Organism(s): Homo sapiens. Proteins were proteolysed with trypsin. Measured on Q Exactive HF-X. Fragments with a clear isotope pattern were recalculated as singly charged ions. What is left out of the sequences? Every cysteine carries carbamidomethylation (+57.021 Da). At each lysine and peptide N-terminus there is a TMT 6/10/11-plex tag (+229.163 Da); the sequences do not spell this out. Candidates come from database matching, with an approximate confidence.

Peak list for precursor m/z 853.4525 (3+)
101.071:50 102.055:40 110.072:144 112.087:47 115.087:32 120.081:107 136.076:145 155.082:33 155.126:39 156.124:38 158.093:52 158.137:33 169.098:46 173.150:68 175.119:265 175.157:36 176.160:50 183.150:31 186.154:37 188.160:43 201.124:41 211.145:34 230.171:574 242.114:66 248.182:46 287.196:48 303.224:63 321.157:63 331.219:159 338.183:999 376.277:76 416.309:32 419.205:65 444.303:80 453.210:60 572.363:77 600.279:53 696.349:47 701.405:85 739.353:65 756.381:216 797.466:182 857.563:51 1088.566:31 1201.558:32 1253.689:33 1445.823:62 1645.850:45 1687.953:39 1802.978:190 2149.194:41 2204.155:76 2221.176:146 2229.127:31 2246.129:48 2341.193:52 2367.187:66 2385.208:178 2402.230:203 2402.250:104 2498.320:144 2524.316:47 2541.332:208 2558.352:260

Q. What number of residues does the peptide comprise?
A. 16 amino acid residues.

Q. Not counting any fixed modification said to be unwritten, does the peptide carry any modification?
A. No, none to report.

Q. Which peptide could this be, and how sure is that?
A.
1. TIQEMQQKLEDFRDYR 0.99

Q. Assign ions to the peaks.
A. 338.183 (y2) | 230.171 (tag ion) | 175.119 (y1) | 2558.352 (precursor) | 756.381 (y5) | 1802.978 (b11) | 331.219 (b1) | 2221.176 (b14) | 136.076 (imm. Y) | 120.081 (imm. F) | 701.405 (b4) | 444.303 (b2) | 572.363 (b3) | 2204.155 (b14-NH3) | 419.205 (internal-DFR) | 739.353 (y5-NH3) | 303.224 (a1) | 321.157 (y2-NH3) | 1445.823 (b8) | 453.210 (y3) | 158.093 (y1-NH3) | 101.071 (imm. Q) | 112.087 (imm. R-NH3) | 102.055 (imm. E) | 1687.953 (b10) | 416.309 (a2) | 1088.566 (b7)

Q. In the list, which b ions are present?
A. b1, b2, b3, b4, b7, b8, b10, b11 and b14.

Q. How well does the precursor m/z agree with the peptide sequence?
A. The calculated m/z equals 853.4528; accordingly, the error equals -0.3 ppm.

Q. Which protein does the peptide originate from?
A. Alpha-actinin-4 (ACTN4, O43707), residues 324 to 339.